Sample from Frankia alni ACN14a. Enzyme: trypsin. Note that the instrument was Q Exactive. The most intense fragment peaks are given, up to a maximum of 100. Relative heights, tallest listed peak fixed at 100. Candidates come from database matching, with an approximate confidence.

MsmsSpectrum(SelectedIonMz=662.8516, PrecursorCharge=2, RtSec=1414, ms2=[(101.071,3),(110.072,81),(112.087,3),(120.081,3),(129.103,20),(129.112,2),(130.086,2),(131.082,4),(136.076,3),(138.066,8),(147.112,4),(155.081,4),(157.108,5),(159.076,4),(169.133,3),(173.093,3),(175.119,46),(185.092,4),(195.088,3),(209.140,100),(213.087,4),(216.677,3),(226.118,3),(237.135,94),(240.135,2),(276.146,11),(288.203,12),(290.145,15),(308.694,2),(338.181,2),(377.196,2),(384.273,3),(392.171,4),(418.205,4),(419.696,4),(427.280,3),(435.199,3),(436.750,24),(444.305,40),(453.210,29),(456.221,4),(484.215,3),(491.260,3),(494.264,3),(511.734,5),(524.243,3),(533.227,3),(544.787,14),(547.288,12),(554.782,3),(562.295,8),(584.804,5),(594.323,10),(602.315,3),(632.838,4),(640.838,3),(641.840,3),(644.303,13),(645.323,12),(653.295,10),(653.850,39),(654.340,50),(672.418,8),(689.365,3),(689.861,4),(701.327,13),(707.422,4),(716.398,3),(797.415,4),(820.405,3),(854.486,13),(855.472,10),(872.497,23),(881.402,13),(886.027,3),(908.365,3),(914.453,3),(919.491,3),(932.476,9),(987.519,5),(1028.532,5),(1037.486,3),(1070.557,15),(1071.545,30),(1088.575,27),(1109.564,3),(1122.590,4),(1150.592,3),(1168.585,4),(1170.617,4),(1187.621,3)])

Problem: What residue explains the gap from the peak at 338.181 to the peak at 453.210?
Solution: The two peaks differ by 115.029; this matches aspartate (D), residue mass 115.027.

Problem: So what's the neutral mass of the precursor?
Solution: The m/z less the proton mass (1.00728), all multiplied by 2, is 1323.689 Da.

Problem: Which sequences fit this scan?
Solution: HVTDAELDRLR
Assignment confidence: 99%

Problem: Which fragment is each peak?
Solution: [(110.072, "imm H"), (112.087, "imm R-NH3"), (129.112, "imm R"), (157.108, "y1-H2O"), (175.119, "y1"), (209.140, "a2"), (237.135, "b2"), (288.203, "y2"), (338.181, "b3"), (427.280, "y3-NH3"), (435.199, "b4-H2O"), (436.750, "y7++"), (444.305, "y3"), (453.210, "b4"), (494.264, "y8++"), (524.243, "b5"), (544.787, "y9++"), (594.323, "y10++"), (653.295, "b6"), (653.850, "prec-H2O++"), (654.340, "prec-NH3++"), (672.418, "y5"), (854.486, "y7-H2O"), (855.472, "y7-NH3"), (872.497, "y7"), (881.402, "b8"), (987.519, "y8"), (1037.486, "b9"), (1070.557, "y9-H2O"), (1071.545, "y9-NH3"), (1088.575, "y9"), (1122.590, "a10"), (1150.592, "b10"), (1170.617, "y10-NH3"), (1187.621, "y10")]

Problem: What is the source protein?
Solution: Probable oxidoreductase (FRAAL3850, Q0RJ22), residues 225 to 235.

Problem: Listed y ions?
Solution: y1, y2, y3, y5, y7, y8, y9 and y10.